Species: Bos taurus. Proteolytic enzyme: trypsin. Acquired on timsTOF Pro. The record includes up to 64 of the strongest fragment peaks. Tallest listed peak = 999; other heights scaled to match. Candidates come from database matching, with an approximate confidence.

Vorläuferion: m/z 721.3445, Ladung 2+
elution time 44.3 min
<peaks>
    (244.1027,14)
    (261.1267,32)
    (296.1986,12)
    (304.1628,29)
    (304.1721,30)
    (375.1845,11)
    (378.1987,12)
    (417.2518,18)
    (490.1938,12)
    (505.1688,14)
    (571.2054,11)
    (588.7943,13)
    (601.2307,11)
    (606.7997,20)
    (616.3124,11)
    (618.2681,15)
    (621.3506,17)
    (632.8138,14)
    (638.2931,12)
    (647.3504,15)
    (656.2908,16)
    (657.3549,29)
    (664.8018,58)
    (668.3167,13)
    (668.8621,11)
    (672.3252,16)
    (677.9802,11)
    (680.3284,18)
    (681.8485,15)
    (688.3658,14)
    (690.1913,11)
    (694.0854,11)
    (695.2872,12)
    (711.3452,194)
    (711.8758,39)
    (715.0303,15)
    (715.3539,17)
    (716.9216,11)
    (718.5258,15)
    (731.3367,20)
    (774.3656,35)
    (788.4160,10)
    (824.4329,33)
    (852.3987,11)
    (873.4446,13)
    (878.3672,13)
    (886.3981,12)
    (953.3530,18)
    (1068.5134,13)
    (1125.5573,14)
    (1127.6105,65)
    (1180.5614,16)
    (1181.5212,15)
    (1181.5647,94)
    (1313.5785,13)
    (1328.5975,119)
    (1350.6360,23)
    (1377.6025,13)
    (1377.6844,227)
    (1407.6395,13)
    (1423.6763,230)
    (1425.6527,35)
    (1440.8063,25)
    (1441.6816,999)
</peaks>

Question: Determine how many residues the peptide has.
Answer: Its length is 11 residues.

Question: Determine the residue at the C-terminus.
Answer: R, arginine.

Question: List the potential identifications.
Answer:
#1 IM(+15.99)NDQLM(+15.99)FLER (confidence 0.99)

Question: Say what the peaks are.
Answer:
b2 261.13
y2 304.16
y3 417.25
b4 490.19
internal-M(+15.99)NDQ 505.17
b5-NH3 601.23
y5-CH4SO 647.35
y10-NH3 2+ 656.29
y10 2+ 664.80
y5 711.35
b6 731.34
y6 824.43
b7 878.37
y9 1181.56
y10 1328.60
p 1441.68